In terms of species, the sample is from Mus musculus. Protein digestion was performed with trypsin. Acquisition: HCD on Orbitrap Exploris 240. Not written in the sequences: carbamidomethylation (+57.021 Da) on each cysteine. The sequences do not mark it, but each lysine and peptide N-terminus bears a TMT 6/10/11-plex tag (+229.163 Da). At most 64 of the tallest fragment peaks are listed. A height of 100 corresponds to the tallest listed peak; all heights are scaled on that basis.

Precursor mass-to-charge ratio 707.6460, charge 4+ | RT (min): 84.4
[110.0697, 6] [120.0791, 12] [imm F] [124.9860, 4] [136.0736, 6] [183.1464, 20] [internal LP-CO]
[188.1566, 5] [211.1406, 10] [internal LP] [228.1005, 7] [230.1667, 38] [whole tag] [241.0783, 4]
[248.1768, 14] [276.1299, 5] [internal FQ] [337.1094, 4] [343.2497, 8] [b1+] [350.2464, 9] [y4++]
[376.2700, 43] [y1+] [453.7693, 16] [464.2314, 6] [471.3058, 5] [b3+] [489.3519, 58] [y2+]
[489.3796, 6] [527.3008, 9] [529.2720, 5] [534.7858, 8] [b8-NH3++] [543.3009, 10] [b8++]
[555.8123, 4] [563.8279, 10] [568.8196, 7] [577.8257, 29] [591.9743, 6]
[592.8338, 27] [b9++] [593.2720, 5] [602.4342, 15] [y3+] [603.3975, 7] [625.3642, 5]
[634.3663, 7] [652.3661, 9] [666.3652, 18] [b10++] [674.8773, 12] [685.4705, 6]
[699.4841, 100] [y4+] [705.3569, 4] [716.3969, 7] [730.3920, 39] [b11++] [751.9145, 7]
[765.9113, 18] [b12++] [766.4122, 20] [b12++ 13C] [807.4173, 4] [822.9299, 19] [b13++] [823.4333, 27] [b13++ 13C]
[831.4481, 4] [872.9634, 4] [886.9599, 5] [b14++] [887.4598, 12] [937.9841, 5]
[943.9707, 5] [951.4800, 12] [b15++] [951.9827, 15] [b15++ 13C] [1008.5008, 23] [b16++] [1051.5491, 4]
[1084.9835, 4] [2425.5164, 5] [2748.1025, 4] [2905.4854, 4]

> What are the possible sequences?
IAGLCNRAVFQANQENLPILK
Probability correct: 99%

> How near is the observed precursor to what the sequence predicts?
Against the calculated m/z of 707.6559, the error is -14.0 ppm.

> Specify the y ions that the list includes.
y1, y2, y3 and y4.

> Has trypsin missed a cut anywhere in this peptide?
After R7; 1 in total.

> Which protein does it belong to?
Sodium/potassium-transporting ATPase subunit alpha-1 (Atp1a1, Q8VDN2), residues 424 to 444.